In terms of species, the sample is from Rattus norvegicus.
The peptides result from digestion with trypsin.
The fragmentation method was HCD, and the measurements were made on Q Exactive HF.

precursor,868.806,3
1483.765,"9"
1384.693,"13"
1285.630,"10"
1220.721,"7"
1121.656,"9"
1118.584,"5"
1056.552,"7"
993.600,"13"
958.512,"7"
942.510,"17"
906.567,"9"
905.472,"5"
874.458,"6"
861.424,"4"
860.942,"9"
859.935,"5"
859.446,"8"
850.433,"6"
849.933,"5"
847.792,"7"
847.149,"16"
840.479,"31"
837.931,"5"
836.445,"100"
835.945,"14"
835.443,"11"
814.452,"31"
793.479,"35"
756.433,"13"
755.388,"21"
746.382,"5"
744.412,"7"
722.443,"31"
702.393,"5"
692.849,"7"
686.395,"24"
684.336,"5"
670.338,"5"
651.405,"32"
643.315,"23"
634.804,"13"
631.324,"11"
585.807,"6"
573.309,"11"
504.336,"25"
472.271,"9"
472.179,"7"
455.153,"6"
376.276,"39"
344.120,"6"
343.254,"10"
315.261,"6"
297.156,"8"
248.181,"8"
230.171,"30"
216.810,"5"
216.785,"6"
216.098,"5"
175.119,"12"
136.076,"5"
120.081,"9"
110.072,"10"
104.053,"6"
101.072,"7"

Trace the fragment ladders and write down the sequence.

The neutral mass calculated from the precursor m/z 868.806 and charge 3+ is 2603.396 Da.

Start at 19.018 (water plus a proton) and follow the y series from the C-terminus:
y1 376.276: +357.258 = K(+229.16)
y2 504.336: +128.060 = Q
y3 651.405: +147.069 = F
y4 722.443: +71.038 = A
y5 793.479: +71.036 = A
y6 906.567: +113.088 = L/I
y7 993.600: +87.033 = S
y8 1121.656: +128.056 = Q
y9 1220.721: +99.065 = V
Whole peptide (MH+) minus the last y ion: 1383.68 = a gap that this step does not resolve

For the b series, read from the N-terminus and start from a proton (1.007):
b? 573.309: +572.302 = a gap that this step does not resolve
b? 686.395: +113.086 = L/I
b? 814.452: +128.057 = Q
b? 942.510: +128.058 = Q
b? 1056.552: +114.042 = N
b? 1285.630: +229.078 = tentatively D + N, order unknown
b? 1384.693: +99.063 = V
b? 1483.765: +99.072 = V

Combined: {572.302}LQQN{229.078}VVQSLAAFQK[TMT6plex]. These steps give only the mass of each gap. L = Leu or Ile.

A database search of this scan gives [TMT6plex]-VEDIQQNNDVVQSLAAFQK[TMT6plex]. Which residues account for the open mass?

[TMT6plex]-VED accounts for the 572.302 gap (calc. 572.301).
ND accounts for the 229.078 gap (calc. 229.070).
The whole peptide comes to 2603.396 Da, against 2603.396 measured.

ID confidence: secure
What each peak is:
immonium Q: 101.07
immonium F: 120.08
tag ion: 230.17
internal-NND: 344.12
y(1): 376.28
internal-QNND: 472.18
y(2): 504.34
b(3): 573.31
y(3): 651.41
b(4): 686.40
y(4): 722.44
y(5): 793.48
b(5): 814.45
y(6): 906.57
b(6): 942.51
y(7): 993.60
b(7): 1056.55
y(8): 1121.66
y(9): 1220.72
b(9): 1285.63
b(10): 1384.69
b(11): 1483.77